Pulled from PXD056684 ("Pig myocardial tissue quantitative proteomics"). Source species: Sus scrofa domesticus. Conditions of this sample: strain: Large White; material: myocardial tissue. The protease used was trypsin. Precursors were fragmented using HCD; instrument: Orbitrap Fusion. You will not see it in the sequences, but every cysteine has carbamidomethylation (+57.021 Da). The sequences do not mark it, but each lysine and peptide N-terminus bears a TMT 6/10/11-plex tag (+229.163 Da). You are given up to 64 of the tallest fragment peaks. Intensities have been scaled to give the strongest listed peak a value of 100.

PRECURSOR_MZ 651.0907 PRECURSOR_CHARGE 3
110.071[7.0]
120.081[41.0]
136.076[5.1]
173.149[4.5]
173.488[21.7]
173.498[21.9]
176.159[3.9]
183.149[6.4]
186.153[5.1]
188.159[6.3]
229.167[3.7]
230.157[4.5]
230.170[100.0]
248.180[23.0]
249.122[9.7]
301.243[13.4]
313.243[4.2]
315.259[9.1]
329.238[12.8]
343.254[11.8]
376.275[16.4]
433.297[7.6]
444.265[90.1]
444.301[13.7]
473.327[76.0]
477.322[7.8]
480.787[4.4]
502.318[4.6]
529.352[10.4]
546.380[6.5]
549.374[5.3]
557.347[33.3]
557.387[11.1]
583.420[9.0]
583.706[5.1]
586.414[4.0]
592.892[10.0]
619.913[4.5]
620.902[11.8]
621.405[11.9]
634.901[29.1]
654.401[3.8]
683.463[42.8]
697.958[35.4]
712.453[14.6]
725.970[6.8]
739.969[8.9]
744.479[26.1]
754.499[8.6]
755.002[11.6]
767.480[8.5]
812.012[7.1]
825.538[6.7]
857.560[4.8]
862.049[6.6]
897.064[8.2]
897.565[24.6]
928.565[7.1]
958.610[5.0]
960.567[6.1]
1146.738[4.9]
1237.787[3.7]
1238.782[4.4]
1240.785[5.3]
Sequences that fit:
  VDIPISGKPLPK (secure)
Monoisotopic mass: 1950.2486 Da
Error: +0.8 ppm
Explained intensity: 58%
Cleavages seen: 10 of 11
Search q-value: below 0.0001
Observed mass: 1950.250 Da
Matched peaks:
m/z 230.170: intact tag
m/z 301.243: a1
m/z 329.238: b1
m/z 376.275: y1
m/z 444.265: b2
m/z 473.327: y2
m/z 502.318: int. SGK
m/z 529.352: a3
m/z 549.374: y6++
m/z 557.347: b3
m/z 586.414: y3
m/z 592.892: y7++
m/z 634.901: b8++
m/z 654.401: b4
m/z 683.463: y4
m/z 697.958: y9++
m/z 712.453: int. PISGK
m/z 739.969: b10++
m/z 754.499: y10++
m/z 755.002: y10++ 13C
m/z 767.480: b5
m/z 812.012: y11++